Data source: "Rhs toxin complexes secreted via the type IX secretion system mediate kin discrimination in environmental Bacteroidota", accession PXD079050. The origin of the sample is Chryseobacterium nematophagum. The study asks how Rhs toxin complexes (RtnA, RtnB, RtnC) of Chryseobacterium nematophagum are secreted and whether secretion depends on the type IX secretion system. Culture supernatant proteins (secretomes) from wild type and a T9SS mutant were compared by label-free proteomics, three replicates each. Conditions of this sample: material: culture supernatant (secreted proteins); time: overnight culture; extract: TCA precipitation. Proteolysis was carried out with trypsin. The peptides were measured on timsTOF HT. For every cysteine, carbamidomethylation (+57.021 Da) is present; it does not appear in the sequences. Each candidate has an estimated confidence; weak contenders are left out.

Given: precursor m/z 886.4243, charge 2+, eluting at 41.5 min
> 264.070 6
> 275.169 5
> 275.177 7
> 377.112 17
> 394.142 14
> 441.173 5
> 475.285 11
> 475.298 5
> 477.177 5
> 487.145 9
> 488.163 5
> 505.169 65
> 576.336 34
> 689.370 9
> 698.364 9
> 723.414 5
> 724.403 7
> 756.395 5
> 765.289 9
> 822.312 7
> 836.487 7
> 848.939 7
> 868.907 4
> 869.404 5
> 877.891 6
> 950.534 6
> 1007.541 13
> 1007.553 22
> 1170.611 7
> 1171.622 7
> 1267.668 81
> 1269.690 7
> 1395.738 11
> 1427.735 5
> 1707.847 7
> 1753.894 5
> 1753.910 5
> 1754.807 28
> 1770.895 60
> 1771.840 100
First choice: M[Oxidation]DNQPYGNLFTTVQK, 99%
Elemental formula: C77H118N20O26S
Theoretical neutral mass: 1770.8247 Da
Error: +5.3 ppm
Bonds covered: 10 of 14
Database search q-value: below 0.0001
Measured neutral mass: 1770.834 Da
Stretches of unproven order: M1-N3, T12-V13, Q14-K15
Labelled peaks: 275.169 is y(2) +QK, 475.285 is y(4) +TV, 576.336 is y(5) +T, 723.414 is y(6) +F, 836.487 is y(7) +L, 950.534 is y(8) +N, 1007.553 is y(9) +G, 1170.611 is y(10) +Y, 1267.668 is y(11) +P, 1395.738 is y(12) +Q, 698.364 is y(12)++, 377.112 is b(3) +M[Oxidation]DN, 505.169 is b(4) +Q, 765.289 is b(6) +PY, 822.312 is b(7) +G, 689.370 is y(12)-H2O++, 441.173 is b(4)-CH4SO, 477.177 is a(4), 877.891 is prec-NH3++, 1771.840 is prec, 1171.622 is y(10) 13C